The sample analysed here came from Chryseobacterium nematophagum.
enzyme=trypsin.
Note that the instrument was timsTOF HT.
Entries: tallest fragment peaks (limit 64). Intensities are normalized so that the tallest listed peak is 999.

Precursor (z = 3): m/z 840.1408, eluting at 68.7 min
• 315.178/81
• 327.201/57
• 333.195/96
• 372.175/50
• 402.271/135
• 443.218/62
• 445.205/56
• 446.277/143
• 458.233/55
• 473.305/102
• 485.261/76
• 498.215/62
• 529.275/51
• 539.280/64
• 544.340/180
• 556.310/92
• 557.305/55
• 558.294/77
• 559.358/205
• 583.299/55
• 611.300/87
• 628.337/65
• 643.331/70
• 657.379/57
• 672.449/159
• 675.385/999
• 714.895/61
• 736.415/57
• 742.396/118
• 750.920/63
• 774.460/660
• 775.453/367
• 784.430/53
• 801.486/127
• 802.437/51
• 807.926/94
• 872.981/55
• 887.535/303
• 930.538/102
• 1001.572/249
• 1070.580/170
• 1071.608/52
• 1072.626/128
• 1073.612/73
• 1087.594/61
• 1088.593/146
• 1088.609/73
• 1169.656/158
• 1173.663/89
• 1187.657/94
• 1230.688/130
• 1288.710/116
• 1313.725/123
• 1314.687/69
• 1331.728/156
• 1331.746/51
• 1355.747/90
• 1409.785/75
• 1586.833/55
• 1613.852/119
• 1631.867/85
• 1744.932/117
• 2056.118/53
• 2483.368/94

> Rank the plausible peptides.
GKFILLEEASVTGTANIVMAAALAK, confident, 99%

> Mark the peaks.
- 315.178: b3-18
- 327.201: int NIV
- 333.195: b3
- 372.175: int LEE
- 402.271: y4
- 446.277: b4
- 473.305: y5
- 485.261: int LLEE
- 544.340: y6
- 559.358: b5
- 657.379: y14-18^2
- 672.449: b6
- 675.385: y7
- 714.895: b14-18^2
- 750.920: y16-17^2
- 774.460: y8
- 801.486: b7
- 807.926: b16-17^2
- 872.981: b17^2
- 887.535: y9
- 930.538: b8
- 1001.572: b9
- 1070.580: b10-18
- 1072.626: y11
- 1088.593: b10
- 1169.656: b11-18
- 1173.663: y12
- 1187.657: b11
- 1230.688: y13
- 1288.710: b12
- 1313.725: y14-18
- 1314.687: y14-17
- 1331.728: y14
- 1613.852: b16-18
- 1631.867: b16
- 1744.932: b17
- 2056.118: y21-17

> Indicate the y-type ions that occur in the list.
y4, y5, y6, y7, y8, y9, y11, y12, y13 and y14.